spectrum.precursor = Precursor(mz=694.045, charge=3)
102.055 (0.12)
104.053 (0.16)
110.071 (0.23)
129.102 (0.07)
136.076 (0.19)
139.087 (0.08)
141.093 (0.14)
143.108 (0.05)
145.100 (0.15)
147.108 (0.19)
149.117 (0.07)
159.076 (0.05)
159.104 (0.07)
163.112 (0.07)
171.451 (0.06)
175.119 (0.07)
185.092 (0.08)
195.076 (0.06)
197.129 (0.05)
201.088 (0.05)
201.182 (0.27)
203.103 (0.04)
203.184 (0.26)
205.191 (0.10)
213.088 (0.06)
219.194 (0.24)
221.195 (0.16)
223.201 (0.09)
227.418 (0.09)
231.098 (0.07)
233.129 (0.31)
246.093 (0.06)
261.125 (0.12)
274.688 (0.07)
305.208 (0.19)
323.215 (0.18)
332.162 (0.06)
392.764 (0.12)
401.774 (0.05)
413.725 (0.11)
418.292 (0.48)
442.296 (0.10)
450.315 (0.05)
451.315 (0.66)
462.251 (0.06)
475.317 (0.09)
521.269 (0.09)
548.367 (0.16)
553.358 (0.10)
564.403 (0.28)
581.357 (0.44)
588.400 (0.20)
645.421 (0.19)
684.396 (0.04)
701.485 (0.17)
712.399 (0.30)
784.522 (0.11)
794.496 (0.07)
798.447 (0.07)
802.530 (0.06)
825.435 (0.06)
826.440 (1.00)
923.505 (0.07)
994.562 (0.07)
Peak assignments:
451.315 → y1
564.403 → y2
794.496 → y4
994.562 → y6
418.292 → b1
581.357 → b2
712.399 → b3
826.440 → b4
923.505 → b5
553.358 → a2
684.396 → a3
798.447 → a4
201.088 → int. AE
203.103 → int. ET-28
213.088 → int. ET-18
231.098 → int. ET
102.055 → imm. E
104.053 → imm. M
136.076 → imm. Y
305.208 → cleaved tag
ID: (itraq8)-LYMNPYAETELK(itraq8)
Assignment confidence: 99%
Theoretical neutral mass: 2079.1172 Da | Backbone bonds with an ion: 9 of 11 | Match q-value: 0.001 | Observed mass: 2079.113 Da | Residues whose order the peaks leave open: A7-E8, T9-E10

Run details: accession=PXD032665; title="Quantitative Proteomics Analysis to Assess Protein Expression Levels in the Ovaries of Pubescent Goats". This sample is of Capra hircus origin. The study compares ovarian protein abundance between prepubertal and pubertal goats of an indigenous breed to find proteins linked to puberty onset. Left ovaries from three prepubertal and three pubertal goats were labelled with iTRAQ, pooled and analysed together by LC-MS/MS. Conditions of this sample: strain: Anhui white goat; material: ovary; itraq mix: prepubertal and pubertal ovaries. Proteolytic enzyme: trypsin. MS used: Q Exactive HF.